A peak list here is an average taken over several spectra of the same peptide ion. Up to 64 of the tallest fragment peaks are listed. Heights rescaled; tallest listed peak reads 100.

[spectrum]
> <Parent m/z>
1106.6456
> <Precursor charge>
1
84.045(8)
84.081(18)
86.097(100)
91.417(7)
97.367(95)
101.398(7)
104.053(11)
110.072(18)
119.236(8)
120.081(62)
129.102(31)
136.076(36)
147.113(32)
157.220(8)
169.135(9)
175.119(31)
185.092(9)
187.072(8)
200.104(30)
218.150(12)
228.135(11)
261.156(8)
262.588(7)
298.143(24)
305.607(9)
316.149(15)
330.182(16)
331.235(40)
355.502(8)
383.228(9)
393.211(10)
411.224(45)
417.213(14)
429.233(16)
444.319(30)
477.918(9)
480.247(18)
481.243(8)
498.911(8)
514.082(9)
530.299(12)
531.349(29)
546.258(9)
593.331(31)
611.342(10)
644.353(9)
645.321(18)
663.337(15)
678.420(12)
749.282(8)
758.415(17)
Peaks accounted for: 84.05 [immonium E-18]; 84.08 [immonium K-17]; 86.10 [immonium L/I]; 120.08 [immonium F]; 129.10 [y1-18]; 147.11 [y1]; 218.15 [y2]; 316.15 [b3]; 331.24 [y3]; 429.23 [b4]; 444.32 [y4]; 531.35 [y5]; 645.32 [b6-18]; 663.34 [b6]; 678.42 [y6]; 758.42 [b7-18]
Best hit: EVSLFSILAK
Estimated probability: 99%
Elemental formula: C52H87N11O15
Intensity explained: 45%
Taxon: Escherichia coli
Residues the ladder does not order: E1-S3

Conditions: The sample is from Escherichia coli. Peptide fragmentation: HCD.